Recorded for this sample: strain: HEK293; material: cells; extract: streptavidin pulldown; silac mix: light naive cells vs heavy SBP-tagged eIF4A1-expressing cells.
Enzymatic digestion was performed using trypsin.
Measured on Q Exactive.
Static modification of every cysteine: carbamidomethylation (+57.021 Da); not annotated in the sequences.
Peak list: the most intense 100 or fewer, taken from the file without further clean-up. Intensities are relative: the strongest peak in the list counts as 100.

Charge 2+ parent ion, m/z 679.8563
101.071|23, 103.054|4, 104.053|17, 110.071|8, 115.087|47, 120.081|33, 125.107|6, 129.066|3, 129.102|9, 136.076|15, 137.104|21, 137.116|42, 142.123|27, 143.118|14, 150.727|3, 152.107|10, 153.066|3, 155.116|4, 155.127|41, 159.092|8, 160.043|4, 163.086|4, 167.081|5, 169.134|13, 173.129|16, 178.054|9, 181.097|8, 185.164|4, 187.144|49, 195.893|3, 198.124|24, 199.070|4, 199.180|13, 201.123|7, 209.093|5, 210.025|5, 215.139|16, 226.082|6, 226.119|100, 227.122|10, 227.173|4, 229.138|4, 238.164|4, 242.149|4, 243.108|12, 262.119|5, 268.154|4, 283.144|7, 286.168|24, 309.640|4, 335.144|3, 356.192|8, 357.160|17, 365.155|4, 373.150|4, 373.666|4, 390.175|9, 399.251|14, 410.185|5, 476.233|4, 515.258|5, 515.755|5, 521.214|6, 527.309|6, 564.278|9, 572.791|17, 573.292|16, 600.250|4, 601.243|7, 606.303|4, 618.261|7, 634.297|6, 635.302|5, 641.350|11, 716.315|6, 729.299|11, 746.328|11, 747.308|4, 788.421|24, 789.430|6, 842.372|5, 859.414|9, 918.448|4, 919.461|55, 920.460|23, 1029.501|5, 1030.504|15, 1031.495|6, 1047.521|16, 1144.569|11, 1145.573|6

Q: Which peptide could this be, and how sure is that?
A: LTPQMFNQLMK(+8.01) [99%]

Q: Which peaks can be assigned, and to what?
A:
  101.071 imm Q
  104.053 imm M
  120.081 imm F
  137.116 y(1)-H2O
  155.127 y(1)
  187.144 a(2)
  215.139 b(2)
  286.168 y(2)
  356.192 internal NQL
  357.160 internal PQM
  390.175 internal FNQ
  399.251 y(3)
  521.214 internal QMFN
  527.309 y(4)
  564.278 y(9)-NH3 2+
  572.791 y(9) 2+
  573.292 y(9) 2+ isotope
  641.350 y(5)
  746.328 internal PQMFNQ
  788.421 y(6)
  789.430 y(6) isotope
  919.461 y(7)
  920.460 y(7) isotope
  1030.504 y(8)-NH3
  1047.521 y(8)
  1144.569 y(9)
  1145.573 y(9) isotope

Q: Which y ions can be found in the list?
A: y1, y2, y3, y4, y5, y6, y7, y8 and y9.

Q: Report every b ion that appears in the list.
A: b2.